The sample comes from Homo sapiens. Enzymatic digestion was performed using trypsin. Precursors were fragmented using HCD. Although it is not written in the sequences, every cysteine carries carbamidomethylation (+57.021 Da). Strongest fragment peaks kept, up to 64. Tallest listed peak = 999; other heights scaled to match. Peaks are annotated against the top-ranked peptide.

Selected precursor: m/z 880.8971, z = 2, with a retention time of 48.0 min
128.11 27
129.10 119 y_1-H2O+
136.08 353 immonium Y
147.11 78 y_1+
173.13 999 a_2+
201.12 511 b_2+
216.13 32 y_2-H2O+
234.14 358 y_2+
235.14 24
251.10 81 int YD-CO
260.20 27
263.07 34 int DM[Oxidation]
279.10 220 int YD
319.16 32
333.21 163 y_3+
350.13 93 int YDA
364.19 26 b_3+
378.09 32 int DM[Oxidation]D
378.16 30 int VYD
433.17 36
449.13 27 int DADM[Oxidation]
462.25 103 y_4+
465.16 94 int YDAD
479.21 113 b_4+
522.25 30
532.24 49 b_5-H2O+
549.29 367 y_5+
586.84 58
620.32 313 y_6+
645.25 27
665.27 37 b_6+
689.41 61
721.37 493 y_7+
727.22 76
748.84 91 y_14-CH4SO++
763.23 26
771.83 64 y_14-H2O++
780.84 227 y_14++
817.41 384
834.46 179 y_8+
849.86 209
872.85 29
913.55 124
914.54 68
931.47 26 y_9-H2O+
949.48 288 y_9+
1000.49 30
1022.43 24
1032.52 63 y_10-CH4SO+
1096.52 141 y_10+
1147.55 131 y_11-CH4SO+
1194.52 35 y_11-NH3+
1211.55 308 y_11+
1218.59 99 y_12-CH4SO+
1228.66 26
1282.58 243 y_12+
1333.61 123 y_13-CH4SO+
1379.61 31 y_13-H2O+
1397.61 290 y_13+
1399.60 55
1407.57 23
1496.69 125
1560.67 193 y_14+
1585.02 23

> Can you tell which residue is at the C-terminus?
K (lysine).

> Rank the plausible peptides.
TVYDADM[Oxidation]DLTASEVSK (confidence 99%)

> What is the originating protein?
Shugoshin 2 (SGO2, Q562F6), residues 359 to 374.

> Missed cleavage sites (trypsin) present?
Missed sites: 0.

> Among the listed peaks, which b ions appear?
b2, b3, b4 and b6.

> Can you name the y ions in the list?
y1, y2, y3, y4, y5, y6, y7, y8, y9, y10, y11, y12, y13 and y14.